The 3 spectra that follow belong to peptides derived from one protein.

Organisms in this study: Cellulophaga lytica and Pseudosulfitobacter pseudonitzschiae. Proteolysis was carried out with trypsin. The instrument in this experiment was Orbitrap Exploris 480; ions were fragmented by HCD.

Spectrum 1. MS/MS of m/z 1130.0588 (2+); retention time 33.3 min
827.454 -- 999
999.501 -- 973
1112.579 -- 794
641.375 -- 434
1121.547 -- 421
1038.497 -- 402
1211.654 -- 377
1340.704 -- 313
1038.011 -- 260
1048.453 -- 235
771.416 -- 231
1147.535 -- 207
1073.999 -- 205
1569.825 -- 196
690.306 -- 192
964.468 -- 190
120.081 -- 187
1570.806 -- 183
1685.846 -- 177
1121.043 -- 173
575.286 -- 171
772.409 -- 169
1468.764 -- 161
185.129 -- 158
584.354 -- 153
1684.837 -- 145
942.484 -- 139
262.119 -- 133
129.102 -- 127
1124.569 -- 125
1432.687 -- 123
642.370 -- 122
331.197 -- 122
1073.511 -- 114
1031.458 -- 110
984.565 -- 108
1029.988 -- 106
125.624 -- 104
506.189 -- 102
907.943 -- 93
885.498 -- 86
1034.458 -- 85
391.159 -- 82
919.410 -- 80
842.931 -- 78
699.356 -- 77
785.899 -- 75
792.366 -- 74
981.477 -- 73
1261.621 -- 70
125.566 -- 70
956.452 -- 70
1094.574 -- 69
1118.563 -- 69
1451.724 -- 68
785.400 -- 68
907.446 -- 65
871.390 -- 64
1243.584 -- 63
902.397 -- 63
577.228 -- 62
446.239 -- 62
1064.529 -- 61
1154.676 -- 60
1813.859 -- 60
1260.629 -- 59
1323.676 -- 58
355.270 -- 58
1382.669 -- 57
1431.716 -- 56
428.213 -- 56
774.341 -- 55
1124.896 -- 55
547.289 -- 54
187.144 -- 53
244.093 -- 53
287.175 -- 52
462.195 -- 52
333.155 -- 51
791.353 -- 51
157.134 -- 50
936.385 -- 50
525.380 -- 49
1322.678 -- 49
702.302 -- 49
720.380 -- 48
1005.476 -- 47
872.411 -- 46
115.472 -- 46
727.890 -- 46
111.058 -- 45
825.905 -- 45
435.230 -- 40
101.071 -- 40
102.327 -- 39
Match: IAFNEDTQEVIGDWGPRPSK
Confidence: high
Peak identities: y7 at 827.454 | y9 at 999.501 | y10 at 1112.579 | y6 at 641.375 | precursor-17^2 at 1121.547 | y11 at 1211.654 | y12 at 1340.704 | y18^2 at 1038.011 | b9 at 1048.453 | b10 at 1147.535 | y14 at 1569.825 | b6 at 690.306 | y17^2 at 964.468 | immonium F at 120.081 | y15 iso1 at 1685.846 | precursor-18^2 at 1121.043 | b5 at 575.286 | y13 at 1468.764 | b2 at 185.129 | y5 at 584.354 | y15 at 1684.837 | y8 at 942.484 | int. FN at 262.119 | y1-18 at 129.102 | b13 at 1432.687 | y3 at 331.197 | y19^2 at 1073.511 | int. FNED at 506.189 | y16^2 iso1 at 907.943 | b8 at 919.410 | y15^2 at 842.931 | y14^2 iso1 at 785.899 | y9-18 at 981.477 | b17-17^2 at 956.452 | y10-18 at 1094.574 | y13-17 at 1451.724 | y14^2 at 785.400 | y16^2 at 907.446 | b11-17 at 1243.584 | b8-17 at 902.397 | b4 at 446.239 | y19-18^2 at 1064.529 | y16 at 1813.859 | b11 at 1260.629 | y12-17 at 1323.676 | b7-17 at 774.341 | a5 at 547.289 | int. NE at 244.093 | int. AFN at 333.155 | b7 at 791.353 | a2 at 157.134 | y12-18 at 1322.678 | immonium Q at 101.071

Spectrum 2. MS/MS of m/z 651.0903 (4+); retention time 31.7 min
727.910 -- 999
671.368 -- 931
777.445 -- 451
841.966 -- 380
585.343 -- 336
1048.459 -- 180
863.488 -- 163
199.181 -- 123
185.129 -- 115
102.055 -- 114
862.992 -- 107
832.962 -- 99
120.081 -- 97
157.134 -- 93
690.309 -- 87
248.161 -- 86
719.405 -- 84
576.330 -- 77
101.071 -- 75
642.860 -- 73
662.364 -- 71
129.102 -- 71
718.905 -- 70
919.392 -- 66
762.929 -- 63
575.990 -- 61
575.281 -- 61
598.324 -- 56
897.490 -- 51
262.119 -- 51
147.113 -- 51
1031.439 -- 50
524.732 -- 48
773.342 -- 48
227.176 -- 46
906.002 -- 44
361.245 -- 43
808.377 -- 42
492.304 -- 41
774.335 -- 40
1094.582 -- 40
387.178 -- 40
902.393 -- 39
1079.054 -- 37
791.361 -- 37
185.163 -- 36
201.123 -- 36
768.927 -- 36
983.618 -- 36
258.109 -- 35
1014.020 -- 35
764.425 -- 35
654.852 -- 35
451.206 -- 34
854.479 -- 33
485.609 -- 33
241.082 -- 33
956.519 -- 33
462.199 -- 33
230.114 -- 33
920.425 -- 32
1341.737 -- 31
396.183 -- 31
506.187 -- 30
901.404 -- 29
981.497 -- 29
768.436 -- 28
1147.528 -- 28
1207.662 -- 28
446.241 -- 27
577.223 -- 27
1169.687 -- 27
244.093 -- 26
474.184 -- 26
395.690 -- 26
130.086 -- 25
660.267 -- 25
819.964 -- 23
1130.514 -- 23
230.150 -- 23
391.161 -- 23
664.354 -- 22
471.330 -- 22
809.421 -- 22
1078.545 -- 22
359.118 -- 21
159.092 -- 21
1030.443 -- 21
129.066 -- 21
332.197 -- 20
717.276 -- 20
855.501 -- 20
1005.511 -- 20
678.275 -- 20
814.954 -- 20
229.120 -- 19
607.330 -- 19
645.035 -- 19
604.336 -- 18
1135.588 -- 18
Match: IAFNEDTQEVIGDWGPRPSKLTK
Confidence: high
Peak identities: y13^2 at 727.910 | y12^2 at 671.368 | y14^2 at 777.445 | y15^2 at 841.966 | y10^2 at 585.343 | b9 at 1048.459 | b2 at 185.129 | immonium E at 102.055 | y15-18^2 at 832.962 | immonium F at 120.081 | a2 at 157.134 | b6 at 690.309 | y2 at 248.161 | y13-18^2 iso1 at 719.405 | immonium Q at 101.071 | y11^2 at 642.860 | y12-18^2 at 662.364 | y1-18 at 129.102 | y13-18^2 at 718.905 | b5 at 575.281 | y16-17^2 at 897.490 | int. FN at 262.119 | y1 at 147.113 | b9-17 at 1031.439 | b7-18 at 773.342 | y16^2 at 906.002 | y3 at 361.245 | y9^2 at 492.304 | b7-17 at 774.335 | b8-17 at 902.393 | y19^2 iso1 at 1079.054 | b7 at 791.361 | int. EV-28 at 201.123 | y14-17^2 at 768.927 | int. QE at 258.109 | y13^3 at 485.609 | y17^2 at 956.519 | int. AFNE at 462.199 | int. TQ at 230.114 | y12 at 1341.737 | int. FNED at 506.187 | b8-18 at 901.404 | y14-18^2 at 768.436 | b10 at 1147.528 | b4 at 446.241 | y10 at 1169.687 | int. NE at 244.093 | int. EDTQ at 474.184 | y1-17 at 130.086 | y2-18 at 230.150 | int. FNE at 391.161 | y4-18 at 471.330 | y19^2 at 1078.545 | int. NED at 359.118 | immonium W at 159.092 | b9-18 at 1030.443 | b3 at 332.197 | y18-17^2 at 1005.511 | int. EV at 229.120 | y16^3 at 604.336

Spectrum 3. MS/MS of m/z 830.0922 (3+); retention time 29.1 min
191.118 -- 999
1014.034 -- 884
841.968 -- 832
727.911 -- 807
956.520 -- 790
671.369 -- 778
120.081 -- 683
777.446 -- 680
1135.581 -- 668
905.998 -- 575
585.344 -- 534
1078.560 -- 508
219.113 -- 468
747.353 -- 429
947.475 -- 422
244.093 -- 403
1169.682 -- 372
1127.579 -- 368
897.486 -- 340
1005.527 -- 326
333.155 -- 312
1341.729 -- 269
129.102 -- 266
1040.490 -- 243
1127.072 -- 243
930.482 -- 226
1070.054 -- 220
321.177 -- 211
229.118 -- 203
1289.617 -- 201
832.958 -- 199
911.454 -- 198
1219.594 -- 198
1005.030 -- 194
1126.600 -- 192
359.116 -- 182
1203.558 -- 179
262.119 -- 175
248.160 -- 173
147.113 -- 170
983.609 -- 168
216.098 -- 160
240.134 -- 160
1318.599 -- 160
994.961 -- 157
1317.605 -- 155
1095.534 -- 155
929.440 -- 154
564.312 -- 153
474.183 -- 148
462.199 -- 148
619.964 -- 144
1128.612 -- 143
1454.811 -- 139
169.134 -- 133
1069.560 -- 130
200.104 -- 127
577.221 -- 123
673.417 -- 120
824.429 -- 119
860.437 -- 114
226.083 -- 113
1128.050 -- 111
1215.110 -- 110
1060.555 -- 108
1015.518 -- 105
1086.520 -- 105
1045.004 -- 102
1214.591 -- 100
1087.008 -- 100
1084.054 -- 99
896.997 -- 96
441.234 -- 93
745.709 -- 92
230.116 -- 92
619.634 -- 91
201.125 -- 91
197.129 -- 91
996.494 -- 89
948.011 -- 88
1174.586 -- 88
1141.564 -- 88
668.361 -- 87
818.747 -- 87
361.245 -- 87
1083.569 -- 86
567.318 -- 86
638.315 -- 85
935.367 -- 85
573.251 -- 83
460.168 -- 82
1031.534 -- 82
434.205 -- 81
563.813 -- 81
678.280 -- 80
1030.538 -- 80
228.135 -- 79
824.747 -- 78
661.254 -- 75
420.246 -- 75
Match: AFNEDTQEVIGDWGPRPSKLTK
Confidence: high
Peak identities: a2 at 191.118 | y18^2 at 1014.034 | y15^2 at 841.968 | y13^2 at 727.911 | y17^2 at 956.520 | y12^2 at 671.369 | immonium F at 120.081 | y14^2 at 777.446 | y20^2 at 1135.581 | y16^2 at 905.998 | y10^2 at 585.344 | y19^2 at 1078.560 | b2 at 219.113 | int. NE at 244.093 | y10 at 1169.682 | y20-17^2 iso1 at 1127.579 | y16-17^2 at 897.486 | y18-17^2 at 1005.527 | b3 at 333.155 | y12 at 1341.729 | y1-18 at 129.102 | y20-17^2 at 1127.072 | y19-18^2 iso1 at 1070.054 | int. EV at 229.118 | y15-18^2 at 832.958 | y18-18^2 at 1005.030 | int. FN at 262.119 | y2 at 248.160 | y1 at 147.113 | y9 at 983.609 | int. NE-28 at 216.098 | int. EDTQ at 474.183 | b4 at 462.199 | y13 at 1454.811 | y19-18^2 at 1069.560 | b5 at 577.221 | int. NE-18 at 226.083 | y16-18^2 at 896.997 | int. TQ at 230.116 | int. EV-28 at 201.125 | y17-17^2 at 948.011 | y3 at 361.245 | b8 at 935.367 | int. NEDT at 460.168 | a4 at 434.205 | b6 at 678.280 | b6-17 at 661.254

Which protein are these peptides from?
Thioredoxin family protein (Celly_0898, F0RDI2, Cellulophaga lytica).

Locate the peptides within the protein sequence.
IAFNEDTQEVIGDWGPRPSK (144-163), IAFNEDTQEVIGDWGPRPSKLTK (144-166), AFNEDTQEVIGDWGPRPSKLTK (145-166).

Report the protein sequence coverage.
23 of its 209 residues (11%).